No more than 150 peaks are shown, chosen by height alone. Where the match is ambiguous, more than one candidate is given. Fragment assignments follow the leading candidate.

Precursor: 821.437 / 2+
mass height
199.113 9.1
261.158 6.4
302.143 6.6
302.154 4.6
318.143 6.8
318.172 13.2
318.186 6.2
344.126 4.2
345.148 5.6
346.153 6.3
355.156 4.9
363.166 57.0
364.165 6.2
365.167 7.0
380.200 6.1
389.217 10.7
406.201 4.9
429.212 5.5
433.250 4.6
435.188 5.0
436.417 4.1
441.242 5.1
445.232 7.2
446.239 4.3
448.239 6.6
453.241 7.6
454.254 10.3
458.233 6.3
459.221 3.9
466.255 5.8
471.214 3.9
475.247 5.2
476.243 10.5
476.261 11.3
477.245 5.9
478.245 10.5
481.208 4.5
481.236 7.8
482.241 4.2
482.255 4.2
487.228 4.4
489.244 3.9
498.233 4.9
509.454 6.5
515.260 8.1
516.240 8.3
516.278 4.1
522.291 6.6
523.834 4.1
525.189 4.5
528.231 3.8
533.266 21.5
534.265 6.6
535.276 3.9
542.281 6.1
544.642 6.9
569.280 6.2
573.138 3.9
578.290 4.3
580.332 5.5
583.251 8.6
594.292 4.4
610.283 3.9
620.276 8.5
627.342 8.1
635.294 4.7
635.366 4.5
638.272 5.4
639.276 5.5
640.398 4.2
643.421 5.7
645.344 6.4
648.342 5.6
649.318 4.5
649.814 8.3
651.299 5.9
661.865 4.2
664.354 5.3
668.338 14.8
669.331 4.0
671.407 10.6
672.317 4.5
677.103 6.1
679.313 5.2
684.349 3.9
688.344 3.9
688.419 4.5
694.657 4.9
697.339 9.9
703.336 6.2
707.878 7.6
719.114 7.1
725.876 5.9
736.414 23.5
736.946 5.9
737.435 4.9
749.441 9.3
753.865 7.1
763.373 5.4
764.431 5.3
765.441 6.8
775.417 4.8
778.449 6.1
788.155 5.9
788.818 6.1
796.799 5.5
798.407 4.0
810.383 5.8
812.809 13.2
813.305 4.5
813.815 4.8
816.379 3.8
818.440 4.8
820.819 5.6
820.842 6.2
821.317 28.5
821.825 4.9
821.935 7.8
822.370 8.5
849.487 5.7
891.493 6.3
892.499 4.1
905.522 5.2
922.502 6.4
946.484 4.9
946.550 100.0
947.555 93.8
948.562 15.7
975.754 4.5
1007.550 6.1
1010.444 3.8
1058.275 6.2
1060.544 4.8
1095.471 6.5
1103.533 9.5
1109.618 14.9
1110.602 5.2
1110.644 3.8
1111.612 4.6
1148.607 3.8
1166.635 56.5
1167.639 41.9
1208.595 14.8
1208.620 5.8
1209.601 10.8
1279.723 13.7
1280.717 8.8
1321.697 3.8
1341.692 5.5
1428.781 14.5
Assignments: 946.55 y8, 947.56 y8 isotope, 363.17 b3, 1166.64 y10, 1167.64 y10 isotope, 736.41 y6, 533.27 b5, 948.56 y8 2nd isotope, 1109.62 y9, 1279.72 y11, 389.22 int. QFI, 671.41 int. PITLFV, 476.24 b4, 1280.72 y11 isotope, 516.24 b5-NH3, 515.26 b5-H2O, 318.14 int. GYP, 522.29 y4, 534.27 b5 isotope, 458.23 b4-H2O, 477.25 b4 isotope, 849.49 y7, 345.15 b3-H2O, 679.31 b6-NH3, 635.37 y5, 446.24 int. QFIG, 459.22 b4-NH3, 1148.61 y10-H2O
Proposed sequence: SQFIGYPITLFVEK (prob. 90%)
Modifications: none; Molecular formula: C80H120N16O21; Share of listed intensity explained: 42%; Bonds covered: 8 of 13; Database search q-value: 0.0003; Precursor neutral mass: 1640.859 Da; Peptide ends: one end was not made by the enzyme; Stretches of unproven order: S1-F3, F11-K14

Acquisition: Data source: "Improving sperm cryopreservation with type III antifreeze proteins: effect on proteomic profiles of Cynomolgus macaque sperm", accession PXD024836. The sample: organism: Macaca fascicularis; material: sperm. Enzymatic digestion was performed using trypsin. The spectra were recorded on timsTOF Pro.